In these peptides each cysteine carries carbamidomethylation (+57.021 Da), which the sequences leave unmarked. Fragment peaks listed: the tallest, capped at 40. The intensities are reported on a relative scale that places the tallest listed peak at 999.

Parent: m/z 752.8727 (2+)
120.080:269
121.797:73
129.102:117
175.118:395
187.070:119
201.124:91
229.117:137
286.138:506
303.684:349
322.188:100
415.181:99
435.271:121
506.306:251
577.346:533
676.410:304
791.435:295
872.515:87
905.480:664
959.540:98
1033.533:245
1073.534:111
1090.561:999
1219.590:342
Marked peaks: 175.12 (y1 +R), 322.19 (y2 +F), 435.27 (y3 +L), 506.31 (y4 +A), 577.35 (y5 +A), 676.41 (y6 +V), 791.44 (y7 +D), 905.48 (y8 +N), 1033.53 (y9 +Q), 1090.56 (y10 +G), 1219.59 (y11 +E), 187.07 (b2 +AD), 286.14 (b3 +V), 415.18 (b4 +E), 1073.53 (y10-NH3), 201.12 (internal-VE-CO), 229.12 (internal-VE), 120.08 (imm(F))
Potential peptides: {"ADVEGQNDVAALFR": "99%"}
Modifications: none | Chemical formula: C64H101N19O23 | Measured neutral mass: 1503.731 Da

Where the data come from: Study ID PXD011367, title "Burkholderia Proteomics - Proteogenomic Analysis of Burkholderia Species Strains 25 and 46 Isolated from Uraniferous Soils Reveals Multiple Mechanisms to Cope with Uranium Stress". The specimen is from Burkholderia sp. H5.7(2011). Experimental condition: strain: SRS-46; genome: SAMN08567954; material: cells; treatment: untreated (no uranium); dose: 0 µM uranium; time: 1 day; medium: 4 M medium with 0.04% yeast extract. Digestion was done with trypsin. Acquisition was done on Q Exactive.